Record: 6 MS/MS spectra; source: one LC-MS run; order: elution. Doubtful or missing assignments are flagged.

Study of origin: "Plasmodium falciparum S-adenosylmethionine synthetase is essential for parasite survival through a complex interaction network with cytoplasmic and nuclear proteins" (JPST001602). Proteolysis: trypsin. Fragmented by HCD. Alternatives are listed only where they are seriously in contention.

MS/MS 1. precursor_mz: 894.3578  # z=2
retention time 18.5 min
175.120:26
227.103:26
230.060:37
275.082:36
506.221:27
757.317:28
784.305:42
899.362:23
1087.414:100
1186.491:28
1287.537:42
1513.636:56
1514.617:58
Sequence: C(cam)NPETVSTDYDESDR
Confidence: confident, 99%
Bond coverage: 7 of 14
Measured neutral mass: 1786.701 Da
Identified fragments: 175.120 y1, 227.103 PE internal, 275.082 b2, 506.221 y4, 757.317 y13++, 784.305 y6, 1087.414 y9, 1186.491 y10, 1287.537 y11, 1513.636 y13

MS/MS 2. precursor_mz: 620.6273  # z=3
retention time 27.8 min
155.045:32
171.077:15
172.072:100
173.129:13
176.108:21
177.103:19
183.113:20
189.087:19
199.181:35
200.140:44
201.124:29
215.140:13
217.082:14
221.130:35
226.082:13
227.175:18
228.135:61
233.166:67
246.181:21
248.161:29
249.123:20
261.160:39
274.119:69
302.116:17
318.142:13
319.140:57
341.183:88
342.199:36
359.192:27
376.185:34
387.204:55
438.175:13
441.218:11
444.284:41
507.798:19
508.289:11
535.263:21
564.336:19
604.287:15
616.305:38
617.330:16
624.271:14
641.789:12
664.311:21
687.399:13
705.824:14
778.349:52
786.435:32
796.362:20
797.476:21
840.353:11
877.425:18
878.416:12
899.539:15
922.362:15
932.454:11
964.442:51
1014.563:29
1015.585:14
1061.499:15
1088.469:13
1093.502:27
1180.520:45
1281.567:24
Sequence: unknown
Measured neutral mass: 1858.860 Da

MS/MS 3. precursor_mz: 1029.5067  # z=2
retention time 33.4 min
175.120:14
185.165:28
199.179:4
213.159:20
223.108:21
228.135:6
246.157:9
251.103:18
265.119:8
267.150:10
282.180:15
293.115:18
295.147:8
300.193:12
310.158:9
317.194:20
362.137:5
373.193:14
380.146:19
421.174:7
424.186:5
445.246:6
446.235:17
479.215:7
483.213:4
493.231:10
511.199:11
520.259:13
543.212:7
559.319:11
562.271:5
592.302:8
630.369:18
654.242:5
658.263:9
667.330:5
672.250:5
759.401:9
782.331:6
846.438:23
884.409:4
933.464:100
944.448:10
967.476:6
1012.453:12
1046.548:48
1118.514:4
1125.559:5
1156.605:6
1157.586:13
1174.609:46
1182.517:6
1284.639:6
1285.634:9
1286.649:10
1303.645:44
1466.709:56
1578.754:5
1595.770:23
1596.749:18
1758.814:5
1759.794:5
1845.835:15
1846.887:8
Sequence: LVSYEYEQISSEALEAAR
Confidence: confident, 99%
Bond coverage: 16 of 17
Measured neutral mass: 2056.999 Da
Identified fragments: 175.120 y1, 185.165 a2, 213.159 b2, 223.108 SY-CO internal, 246.157 y2, 251.103 SY internal, 265.119 YE-CO internal, 282.180 b3-H2O, 293.115 YE internal, 300.193 b3, 317.194 y3, 362.137 SYE-H2O internal, 380.146 SYE internal, 421.174 YEQ internal, 445.246 b4-H2O, 446.235 y4, 479.215 VSYE internal, 543.212 SYEY internal, 559.319 y5, 592.302 b5, 630.369 y6, 759.401 y7, 846.438 y8, 884.409 b7, 933.464 y9, 1012.453 b8, 1046.548 y10, 1125.559 b9, 1156.605 y11-H2O, 1157.586 y11-NH3, 1174.609 y11, 1285.634 y12-H2O, 1303.645 y12, 1466.709 y13, 1578.754 y14-NH3, 1595.770 y14, 1758.814 y15, 1845.835 y16

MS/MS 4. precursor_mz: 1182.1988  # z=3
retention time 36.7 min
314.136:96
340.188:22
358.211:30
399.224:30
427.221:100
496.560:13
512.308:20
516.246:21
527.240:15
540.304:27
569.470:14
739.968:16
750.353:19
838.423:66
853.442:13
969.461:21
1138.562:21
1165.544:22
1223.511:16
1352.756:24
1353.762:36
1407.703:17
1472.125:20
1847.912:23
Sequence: SPELIGAGDQGIM(ox)FGYATDETENYMPLTHHYA
Confidence: possible, 55%
Measured neutral mass: 3543.575 Da
Identified fragments: 314.136 b3, 340.188 PEL internal, 399.224 a4, 427.221 b4, 512.308 a5, 527.240 y4, 540.304 b5, 838.423 y7, 969.461 y8, 1138.562 b12

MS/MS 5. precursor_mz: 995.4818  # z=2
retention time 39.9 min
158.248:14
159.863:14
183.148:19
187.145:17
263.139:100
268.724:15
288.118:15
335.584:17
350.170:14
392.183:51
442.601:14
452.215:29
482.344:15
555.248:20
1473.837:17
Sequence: DIYYITGESINAVSNSPF
Confidence: possible, 60%
Measured neutral mass: 1988.949 Da
Identified fragments: 263.139 y2, 288.118 TGE internal, 350.170 y3, 392.183 b3, 555.248 b4

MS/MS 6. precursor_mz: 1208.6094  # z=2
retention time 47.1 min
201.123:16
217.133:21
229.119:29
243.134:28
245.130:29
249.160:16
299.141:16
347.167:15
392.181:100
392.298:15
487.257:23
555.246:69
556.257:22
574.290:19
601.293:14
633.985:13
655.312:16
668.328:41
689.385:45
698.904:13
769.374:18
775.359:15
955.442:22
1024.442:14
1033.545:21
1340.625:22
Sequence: DIYYITGESINAVSNSPFLEAL
Confidence: probable, 90%
Bond coverage: 8 of 21
Measured neutral mass: 2415.204 Da
Identified fragments: 201.123 a2, 217.133 PF-CO internal, 229.119 b2, 243.134 LE internal, 245.130 PF internal, 392.181 b3, 487.257 PFLE internal, 555.246 b4, 668.328 b5, 689.385 y6, 769.374 b6, 955.442 b8, 1340.625 b12